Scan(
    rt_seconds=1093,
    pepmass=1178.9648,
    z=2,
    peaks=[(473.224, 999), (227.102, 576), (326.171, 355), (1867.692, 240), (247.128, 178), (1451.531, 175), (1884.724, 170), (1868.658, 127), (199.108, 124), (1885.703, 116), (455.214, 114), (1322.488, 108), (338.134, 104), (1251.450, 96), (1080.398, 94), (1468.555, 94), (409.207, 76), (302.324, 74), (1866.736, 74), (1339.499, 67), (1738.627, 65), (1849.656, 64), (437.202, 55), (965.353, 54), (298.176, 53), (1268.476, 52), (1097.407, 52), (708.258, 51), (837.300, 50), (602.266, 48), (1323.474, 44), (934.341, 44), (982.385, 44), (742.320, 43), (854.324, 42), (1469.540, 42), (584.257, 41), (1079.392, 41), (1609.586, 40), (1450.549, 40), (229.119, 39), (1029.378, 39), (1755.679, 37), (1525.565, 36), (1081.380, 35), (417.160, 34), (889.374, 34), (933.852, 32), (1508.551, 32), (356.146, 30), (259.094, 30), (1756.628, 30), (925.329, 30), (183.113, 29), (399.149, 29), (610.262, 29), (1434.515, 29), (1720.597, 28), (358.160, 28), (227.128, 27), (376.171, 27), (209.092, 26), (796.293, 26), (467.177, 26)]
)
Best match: QTENHDEQDGNAEGTEEPEVE
Assignment confidence: strong
Modified residues: none; Calculated mass: 2355.9211 Da; Precursor error: -2.6 ppm; Matched intensity: 81%; Bond coverage: 12 of 20; Order not shown by the fragments: Q1-H5, D6-E7, G10-N11, T15-E16, V20-E21
Matched peaks: int. EP-CO (199.108); int. EP-H2O (209.092); int. EP (227.102); y2-H2O (229.119); y2 (247.128); int. EE (259.094); int. PEV (326.171); int. EEP-H2O (338.134); int. EEP (356.146); y3-H2O (358.160); y3 (376.171); int. EGTE (417.160); y4-H2O (455.214); y4 (473.224); y5-H2O (584.257); y5 (602.266); b5 (610.262); b6-NH3 (708.258); b7-NH3 (837.300); b7 (854.324); y8 (889.374); b17-H2O(2+) (933.852); b17-NH3(2+) (934.341); b8-NH3 (965.353); b8 (982.385); b9-H2O (1079.392); b9-NH3 (1080.398); b9 (1097.407); b11-NH3 (1251.450); b11 (1268.476); b12-NH3 (1322.488); b12 (1339.499); b13-H2O (1450.549); b13-NH3 (1451.531); b13 (1468.555); b14-NH3 (1508.551); b14 (1525.565); b15-NH3 (1609.586); b16-NH3 (1738.627); b16 (1755.679); b17-NH3 (1867.692); b17 (1884.724)

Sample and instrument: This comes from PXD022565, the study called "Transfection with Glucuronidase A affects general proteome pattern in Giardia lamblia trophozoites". The biological source of the sample is Giardia duodenalis assemblage B. Sample details: strain: WBC6; material: trophozoites; genotype: wild type (untransfected); medium: modified TYI-S-33. For digestion, trypsin was used. Instrument: Q Exactive HF (fragmentation by HCD).